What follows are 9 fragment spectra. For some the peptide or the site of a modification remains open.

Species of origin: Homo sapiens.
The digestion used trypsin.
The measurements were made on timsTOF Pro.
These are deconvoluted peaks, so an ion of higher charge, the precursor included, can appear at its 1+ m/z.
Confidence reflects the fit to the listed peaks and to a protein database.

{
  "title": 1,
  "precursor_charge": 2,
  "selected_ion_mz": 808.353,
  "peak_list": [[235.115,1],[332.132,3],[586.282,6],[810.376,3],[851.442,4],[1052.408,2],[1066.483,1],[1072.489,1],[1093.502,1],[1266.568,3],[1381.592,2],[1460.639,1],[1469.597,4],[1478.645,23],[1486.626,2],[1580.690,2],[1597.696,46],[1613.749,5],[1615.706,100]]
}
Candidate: HPDEAAFFDTASTGK with a sodium ion in place of a proton (+21.982 Da); the site is not settled
Match probability: 40%
Other contenders: -
Peak identities: {"332.13": "b3-H2O", "1052.41": "b9", "1066.48": "y10", "1266.57": "y12", "1381.59": "y13", "1460.64": "y14-H2O", "1469.60": "b14", "1478.65": "y14", "1615.71": "precursor"}

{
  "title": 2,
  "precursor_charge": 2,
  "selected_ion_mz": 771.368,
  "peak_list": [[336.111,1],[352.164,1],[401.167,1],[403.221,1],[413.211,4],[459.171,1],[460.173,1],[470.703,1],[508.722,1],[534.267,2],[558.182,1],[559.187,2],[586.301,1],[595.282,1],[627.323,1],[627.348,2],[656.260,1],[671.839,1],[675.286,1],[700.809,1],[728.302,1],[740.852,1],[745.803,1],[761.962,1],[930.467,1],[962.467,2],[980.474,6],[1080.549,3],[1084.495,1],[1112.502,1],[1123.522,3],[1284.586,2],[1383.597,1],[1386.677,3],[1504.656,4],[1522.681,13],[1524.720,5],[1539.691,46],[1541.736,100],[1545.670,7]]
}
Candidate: YGNQVSEHTLGTVH
Match probability: 70%
Other contenders: -
Peak identities: {"413.21": "y4", "508.72": "b9^2+", "627.35": "y6", "962.47": "y9-H2O", "980.47": "y9", "1112.50": "b10-NH3", "1386.68": "b13", "1541.74": "precursor"}

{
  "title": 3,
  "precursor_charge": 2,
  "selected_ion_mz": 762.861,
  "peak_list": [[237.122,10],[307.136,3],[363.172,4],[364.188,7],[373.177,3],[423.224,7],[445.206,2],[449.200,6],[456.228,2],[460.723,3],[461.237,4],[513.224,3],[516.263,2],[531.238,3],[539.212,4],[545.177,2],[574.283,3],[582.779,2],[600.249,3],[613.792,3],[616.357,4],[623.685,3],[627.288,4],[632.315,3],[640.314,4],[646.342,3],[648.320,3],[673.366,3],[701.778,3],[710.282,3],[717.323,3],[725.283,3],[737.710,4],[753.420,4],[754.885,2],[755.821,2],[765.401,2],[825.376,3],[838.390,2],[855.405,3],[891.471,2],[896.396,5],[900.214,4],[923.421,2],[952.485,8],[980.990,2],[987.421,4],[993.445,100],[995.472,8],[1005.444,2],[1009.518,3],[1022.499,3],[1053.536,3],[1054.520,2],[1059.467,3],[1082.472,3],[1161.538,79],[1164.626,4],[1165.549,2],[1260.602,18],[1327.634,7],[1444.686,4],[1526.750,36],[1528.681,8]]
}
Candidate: TYVPAPPC(cam)TDFTR
Match probability: 75%
Other contenders: -
Peak identities: {"237.12": "a2", "364.19": "b3", "461.24": "b4", "896.40": "y7", "993.45": "y8", "1161.54": "y10", "1260.60": "y11"}

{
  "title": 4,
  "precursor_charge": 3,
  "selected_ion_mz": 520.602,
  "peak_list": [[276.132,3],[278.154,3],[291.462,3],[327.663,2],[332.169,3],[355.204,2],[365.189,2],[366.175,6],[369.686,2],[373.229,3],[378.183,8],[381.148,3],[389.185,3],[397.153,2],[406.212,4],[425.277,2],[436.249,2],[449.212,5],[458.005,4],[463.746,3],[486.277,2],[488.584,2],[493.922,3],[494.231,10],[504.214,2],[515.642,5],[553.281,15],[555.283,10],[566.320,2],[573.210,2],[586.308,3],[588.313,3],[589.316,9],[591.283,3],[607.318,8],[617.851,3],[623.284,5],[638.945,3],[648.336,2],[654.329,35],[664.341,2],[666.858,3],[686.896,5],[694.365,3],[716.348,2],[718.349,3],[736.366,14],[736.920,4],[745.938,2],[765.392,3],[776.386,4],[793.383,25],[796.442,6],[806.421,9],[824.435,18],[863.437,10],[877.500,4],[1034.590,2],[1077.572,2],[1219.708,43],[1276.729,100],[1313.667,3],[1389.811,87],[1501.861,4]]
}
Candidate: LN(deam)HQLEGLTFQMK
Match probability: 85%
Other contenders: LNHQ(deam)LEGLTFQMK, 10%
Same sequence; the site is what is uncertain.
Peak identities for the leading candidate: {"278.15": "y2", "327.66": "y5^2+", "366.18": "b3", "389.19": "y3-NH3", "406.21": "y3", "494.23": "b4", "553.28": "y4", "589.32": "b5-H2O", "607.32": "b5", "654.33": "y5", "718.35": "b6-H2O", "736.37": "b6", "765.39": "a7", "793.38": "b7", "806.42": "y7-H2O", "824.44": "y7", "1313.67": "y11-H2O"}

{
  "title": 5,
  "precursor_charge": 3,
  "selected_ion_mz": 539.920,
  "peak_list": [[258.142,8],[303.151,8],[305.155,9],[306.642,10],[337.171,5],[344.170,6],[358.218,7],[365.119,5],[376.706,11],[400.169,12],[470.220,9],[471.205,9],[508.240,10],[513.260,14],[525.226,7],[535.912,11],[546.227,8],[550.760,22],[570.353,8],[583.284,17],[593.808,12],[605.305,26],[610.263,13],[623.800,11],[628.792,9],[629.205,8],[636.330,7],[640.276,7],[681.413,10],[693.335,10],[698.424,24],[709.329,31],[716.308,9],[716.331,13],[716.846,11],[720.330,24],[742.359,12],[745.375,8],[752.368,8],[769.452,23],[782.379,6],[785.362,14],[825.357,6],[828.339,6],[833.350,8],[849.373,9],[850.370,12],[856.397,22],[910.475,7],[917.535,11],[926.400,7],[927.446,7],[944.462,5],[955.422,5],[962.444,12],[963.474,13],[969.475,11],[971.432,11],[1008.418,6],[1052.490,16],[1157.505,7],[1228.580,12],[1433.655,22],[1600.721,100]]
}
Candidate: WANFHLEN(deam)SGWQK
Match probability: 99%
Other contenders: -
Peak identities: {"258.14": "y2-NH3", "303.15": "y5^2+", "344.17": "a3", "605.31": "y5", "623.80": "y10^2+", "716.33": "y12^2+", "720.33": "y6", "849.37": "y7", "944.46": "y8-H2O", "962.44": "y8", "1157.51": "b10", "1228.58": "y10-H2O"}

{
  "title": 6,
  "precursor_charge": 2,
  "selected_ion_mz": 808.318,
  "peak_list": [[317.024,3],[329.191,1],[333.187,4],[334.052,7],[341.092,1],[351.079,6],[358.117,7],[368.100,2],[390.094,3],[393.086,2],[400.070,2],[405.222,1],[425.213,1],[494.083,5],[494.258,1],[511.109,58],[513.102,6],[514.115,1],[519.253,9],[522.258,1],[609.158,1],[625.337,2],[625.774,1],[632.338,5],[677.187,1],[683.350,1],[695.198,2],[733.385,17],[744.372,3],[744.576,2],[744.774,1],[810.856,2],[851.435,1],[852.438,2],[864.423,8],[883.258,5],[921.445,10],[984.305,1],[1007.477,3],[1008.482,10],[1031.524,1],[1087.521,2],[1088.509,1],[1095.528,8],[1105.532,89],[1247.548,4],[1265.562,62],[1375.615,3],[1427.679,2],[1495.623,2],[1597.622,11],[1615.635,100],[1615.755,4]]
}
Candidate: C(cys)QC(cam)PSGMTLDATGR
Match probability: 90%
Other contenders: -
Peak identities: {"333.19": "y3", "334.05": "b2-NH3", "351.08": "b2", "494.08": "b3-NH3", "511.11": "b3", "519.25": "y5", "632.34": "y6", "677.19": "b5-H2O", "695.20": "b5", "733.39": "y7", "864.42": "y8", "883.26": "b7", "921.45": "y9", "984.31": "b8", "1008.48": "y10", "1087.52": "y11-H2O", "1088.51": "y11-NH3", "1105.53": "y11", "1247.55": "y12-H2O", "1265.56": "y12", "1375.62": "y13-H2O", "1615.64": "precursor"}

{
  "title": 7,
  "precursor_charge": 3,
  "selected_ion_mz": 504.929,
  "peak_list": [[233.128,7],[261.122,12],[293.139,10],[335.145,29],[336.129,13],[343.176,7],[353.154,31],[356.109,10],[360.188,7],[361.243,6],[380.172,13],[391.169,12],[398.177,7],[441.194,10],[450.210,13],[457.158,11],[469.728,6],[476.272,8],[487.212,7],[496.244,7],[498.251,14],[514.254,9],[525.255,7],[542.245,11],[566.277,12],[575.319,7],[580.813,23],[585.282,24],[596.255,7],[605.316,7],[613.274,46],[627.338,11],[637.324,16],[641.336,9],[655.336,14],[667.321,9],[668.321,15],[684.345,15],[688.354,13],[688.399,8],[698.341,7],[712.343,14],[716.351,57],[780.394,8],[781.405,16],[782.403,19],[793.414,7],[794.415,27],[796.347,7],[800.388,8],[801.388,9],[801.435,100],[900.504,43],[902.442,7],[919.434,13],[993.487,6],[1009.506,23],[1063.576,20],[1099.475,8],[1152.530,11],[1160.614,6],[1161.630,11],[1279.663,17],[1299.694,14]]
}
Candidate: SQHPYVLT(-h2o)EDTLK
Match probability: 85%
Other contenders: -
Peak identities: {"233.13": "int(PY-CO)", "261.12": "int(PY)", "335.15": "b3-H2O", "336.13": "b3-NH3", "353.15": "b3", "361.24": "y3", "450.21": "b4", "476.27": "y4", "580.81": "y10^2+", "585.28": "a5", "596.26": "b5-NH3", "605.32": "y5", "613.27": "b5", "684.35": "a6", "688.35": "y6", "712.34": "b6", "801.44": "y7", "900.50": "y8", "1063.58": "y9", "1152.53": "b10", "1160.61": "y10", "1279.66": "y11-H2O"}

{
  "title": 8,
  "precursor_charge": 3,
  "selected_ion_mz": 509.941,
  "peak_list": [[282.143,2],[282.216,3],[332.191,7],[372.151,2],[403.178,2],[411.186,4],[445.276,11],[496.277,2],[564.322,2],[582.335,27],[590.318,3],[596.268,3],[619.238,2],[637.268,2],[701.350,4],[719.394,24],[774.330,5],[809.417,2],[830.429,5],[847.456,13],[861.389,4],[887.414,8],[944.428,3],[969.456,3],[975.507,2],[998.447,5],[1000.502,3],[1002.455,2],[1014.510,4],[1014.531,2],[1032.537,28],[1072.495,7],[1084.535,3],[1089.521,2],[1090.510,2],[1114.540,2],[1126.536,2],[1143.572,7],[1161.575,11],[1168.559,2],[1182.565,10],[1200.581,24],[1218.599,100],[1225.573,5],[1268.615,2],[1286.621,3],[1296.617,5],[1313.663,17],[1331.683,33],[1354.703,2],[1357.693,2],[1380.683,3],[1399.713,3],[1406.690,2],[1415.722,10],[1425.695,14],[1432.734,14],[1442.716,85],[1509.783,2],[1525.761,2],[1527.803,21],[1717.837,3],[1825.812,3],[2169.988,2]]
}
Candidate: LT(-h2o)IGEGQQHHLGGAK
Match probability: 75%
Other contenders: LTIGE(-h2o)GQQHHLGGAK, 10%
Same sequence; the site is what is uncertain.
Peak identities for the leading candidate: {"282.22": "a3", "332.19": "y4", "372.15": "int(GEGQ)", "445.28": "y5", "496.28": "b5", "582.34": "y6", "719.39": "y7", "809.42": "b8", "830.43": "y8-NH3", "847.46": "y8", "975.51": "y9", "1032.54": "y10", "1143.57": "y11-H2O", "1161.58": "y11", "1200.58": "y12-H2O", "1218.60": "y12", "1313.66": "y13-H2O", "1331.68": "y13", "1527.80": "precursor"}

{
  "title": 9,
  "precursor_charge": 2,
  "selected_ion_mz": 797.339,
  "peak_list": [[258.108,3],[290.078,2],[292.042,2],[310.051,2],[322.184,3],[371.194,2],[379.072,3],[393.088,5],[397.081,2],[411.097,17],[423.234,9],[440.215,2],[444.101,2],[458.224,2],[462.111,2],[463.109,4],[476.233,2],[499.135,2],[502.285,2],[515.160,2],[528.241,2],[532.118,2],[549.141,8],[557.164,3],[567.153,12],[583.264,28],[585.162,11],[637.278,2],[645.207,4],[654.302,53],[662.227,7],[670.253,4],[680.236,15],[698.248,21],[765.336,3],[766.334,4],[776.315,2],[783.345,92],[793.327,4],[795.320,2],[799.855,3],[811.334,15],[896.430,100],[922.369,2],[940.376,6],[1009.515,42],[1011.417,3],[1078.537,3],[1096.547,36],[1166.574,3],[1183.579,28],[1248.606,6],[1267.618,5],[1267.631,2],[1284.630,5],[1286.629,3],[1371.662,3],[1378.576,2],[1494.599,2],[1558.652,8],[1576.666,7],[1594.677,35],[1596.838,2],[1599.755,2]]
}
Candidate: C(cys)STSSLLEAC(cam)TFR
Match probability: 90%
Other contenders: -
Peak identities: {"292.04": "b2-H2O", "310.05": "b2", "322.18": "y2", "393.09": "b3-H2O", "411.10": "b3", "423.23": "y3", "567.15": "b5-H2O", "583.26": "y4", "585.16": "b5", "637.28": "y5-NH3", "654.30": "y5", "670.25": "a6", "680.24": "b6-H2O", "698.25": "b6", "765.34": "y6-H2O", "783.35": "y6", "793.33": "b7-H2O", "811.33": "b7", "896.43": "y7", "922.37": "b8-H2O", "940.38": "b8", "1009.52": "y8", "1011.42": "b9", "1078.54": "y9-H2O", "1096.55": "y9", "1183.58": "y10", "1284.63": "y11", "1371.66": "y12"}